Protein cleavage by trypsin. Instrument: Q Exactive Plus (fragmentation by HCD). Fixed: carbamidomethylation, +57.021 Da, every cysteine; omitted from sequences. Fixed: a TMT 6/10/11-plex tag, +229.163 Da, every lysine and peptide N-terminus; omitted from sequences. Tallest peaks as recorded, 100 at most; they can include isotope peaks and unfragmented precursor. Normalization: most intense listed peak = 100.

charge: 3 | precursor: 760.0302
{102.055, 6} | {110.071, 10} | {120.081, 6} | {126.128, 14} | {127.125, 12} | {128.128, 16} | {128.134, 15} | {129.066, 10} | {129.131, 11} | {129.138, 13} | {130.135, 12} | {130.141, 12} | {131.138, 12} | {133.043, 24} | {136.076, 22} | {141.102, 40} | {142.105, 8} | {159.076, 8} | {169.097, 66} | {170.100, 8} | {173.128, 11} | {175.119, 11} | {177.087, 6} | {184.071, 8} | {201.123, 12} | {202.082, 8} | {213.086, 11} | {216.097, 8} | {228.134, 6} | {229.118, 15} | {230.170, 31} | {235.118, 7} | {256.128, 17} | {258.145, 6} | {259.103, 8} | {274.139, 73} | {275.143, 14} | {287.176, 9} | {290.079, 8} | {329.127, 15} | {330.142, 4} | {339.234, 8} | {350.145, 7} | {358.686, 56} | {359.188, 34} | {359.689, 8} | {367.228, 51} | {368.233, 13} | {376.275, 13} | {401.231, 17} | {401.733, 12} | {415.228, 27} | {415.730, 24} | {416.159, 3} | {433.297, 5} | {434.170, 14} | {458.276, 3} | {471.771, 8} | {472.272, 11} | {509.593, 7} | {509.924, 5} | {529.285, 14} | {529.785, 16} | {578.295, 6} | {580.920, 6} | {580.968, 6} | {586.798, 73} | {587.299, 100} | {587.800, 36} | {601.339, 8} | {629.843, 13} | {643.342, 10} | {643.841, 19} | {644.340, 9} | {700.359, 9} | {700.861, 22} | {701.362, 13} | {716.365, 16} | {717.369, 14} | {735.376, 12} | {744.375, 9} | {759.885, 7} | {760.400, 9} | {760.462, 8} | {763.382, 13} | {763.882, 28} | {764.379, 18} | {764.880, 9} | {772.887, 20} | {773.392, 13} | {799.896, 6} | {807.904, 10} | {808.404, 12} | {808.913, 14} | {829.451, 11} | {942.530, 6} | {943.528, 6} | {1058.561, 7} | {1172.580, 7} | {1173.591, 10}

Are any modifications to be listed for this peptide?
No.

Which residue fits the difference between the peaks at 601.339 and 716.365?
Measured gap 115.026 versus residue mass 115.027: a match to aspartate (D).

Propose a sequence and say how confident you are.
  HPHDIIDDINSWCSGVPS | 98%

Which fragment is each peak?
b(1) +H at 367.228; b(3) +PH at 601.339; b(4) +D at 716.365; b(4)^2 at 358.686; b(5) +I at 829.451; b(5)^2 at 415.228; b(6) +I at 942.530; b(6)^2 at 471.771; b(7)^2 +D at 529.285; b(8) +D at 1172.580; b(8)^2 at 586.798; b(9)^2 +I at 643.342; b(10)^2 +N at 700.359; a(1) at 339.234; internal PHD at 350.145; imm(H) at 110.071; imm(C(cam)) at 133.043; cleaved tag at 230.170; reporter at 126.128; reporter at 127.125; reporter at 128.128; reporter at 128.134; reporter at 129.131; reporter at 129.138; reporter at 130.135; reporter at 130.141; reporter at 131.138; b(4)^2 isotope at 359.188; b(4)^2 2nd isotope at 359.689; b(1) isotope at 368.233; b(5)^2 isotope at 415.730; b(7)^2 isotope at 529.785; b(8)^2 isotope at 587.299; b(8)^2 2nd isotope at 587.800; b(4) isotope at 717.369; b(6) isotope at 943.528; b(8) isotope at 1173.591

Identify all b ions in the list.
b1, b3, b4, b5, b6, b7, b8, b9 and b10.

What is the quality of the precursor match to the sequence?
The m/z should be 760.0302 in theory, so the error is 0.0 ppm.

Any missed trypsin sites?
None were missed.

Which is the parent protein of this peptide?
Large ribosomal subunit protein uL11 (Rpl12, Q8C2K0), residues 147 to 164.